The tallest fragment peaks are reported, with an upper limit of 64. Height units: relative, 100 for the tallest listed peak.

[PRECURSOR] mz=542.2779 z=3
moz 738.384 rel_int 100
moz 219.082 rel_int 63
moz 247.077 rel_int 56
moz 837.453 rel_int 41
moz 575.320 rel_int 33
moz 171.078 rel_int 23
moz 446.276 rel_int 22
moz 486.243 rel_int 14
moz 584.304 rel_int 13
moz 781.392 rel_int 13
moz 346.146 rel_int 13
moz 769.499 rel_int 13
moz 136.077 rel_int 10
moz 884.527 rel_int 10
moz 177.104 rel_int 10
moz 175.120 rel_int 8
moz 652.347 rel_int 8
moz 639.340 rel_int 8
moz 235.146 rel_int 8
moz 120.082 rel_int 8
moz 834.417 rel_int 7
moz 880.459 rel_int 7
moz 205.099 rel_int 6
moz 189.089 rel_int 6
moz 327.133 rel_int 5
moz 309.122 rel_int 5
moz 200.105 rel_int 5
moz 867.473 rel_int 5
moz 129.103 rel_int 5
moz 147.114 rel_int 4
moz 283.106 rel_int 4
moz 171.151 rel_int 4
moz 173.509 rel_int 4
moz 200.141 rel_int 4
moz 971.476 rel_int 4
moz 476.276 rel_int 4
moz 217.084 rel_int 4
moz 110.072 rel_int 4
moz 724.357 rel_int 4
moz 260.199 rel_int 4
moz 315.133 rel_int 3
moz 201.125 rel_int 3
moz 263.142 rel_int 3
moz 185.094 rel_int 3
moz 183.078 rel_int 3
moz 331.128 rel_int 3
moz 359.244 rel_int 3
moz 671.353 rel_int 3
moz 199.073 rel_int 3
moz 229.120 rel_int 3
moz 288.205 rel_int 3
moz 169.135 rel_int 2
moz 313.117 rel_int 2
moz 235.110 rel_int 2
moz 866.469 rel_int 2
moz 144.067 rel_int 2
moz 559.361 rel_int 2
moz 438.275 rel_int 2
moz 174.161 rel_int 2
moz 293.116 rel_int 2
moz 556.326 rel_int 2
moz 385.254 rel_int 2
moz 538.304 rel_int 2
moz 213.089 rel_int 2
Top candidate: ETNLPVHYDLNGPR (prob. 0.85) / another sequence or form (prob. 0.15)
Modifications: none
Calculated mass: 1623.8005 Da
Precursor mass error: +7.0 ppm
Cleavages seen: 6 of 13
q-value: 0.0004
Protein: NADPH--cytochrome P450 reductase (NCP1, P16603)
Species: Saccharomyces cerevisiae
Neutral mass: 1623.812 Da
Cleavage: one end was not made by the enzyme
Order not shown by the fragments: E1-L4, P5-V6, L10-P13
Fragment matches: {"imm. H": 110.072, "imm. Y": 136.077, "y(1)+": 175.120, "b(2)-H2O+": 213.089, "b(3)-H2O+": 327.133, "y(8)++": 486.243, "y(5)+": 556.326, "y(10)++": 584.304, "y(6)+": 671.353, "y(7)+": 834.417, "y(8)+": 971.476}

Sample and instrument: Derived from Saccharomyces cerevisiae. The sample: method: nano C18 LC, Orbitrap Fusion DDA, label-free. For digestion, trypsin was used. Acquired with HCD fragmentation.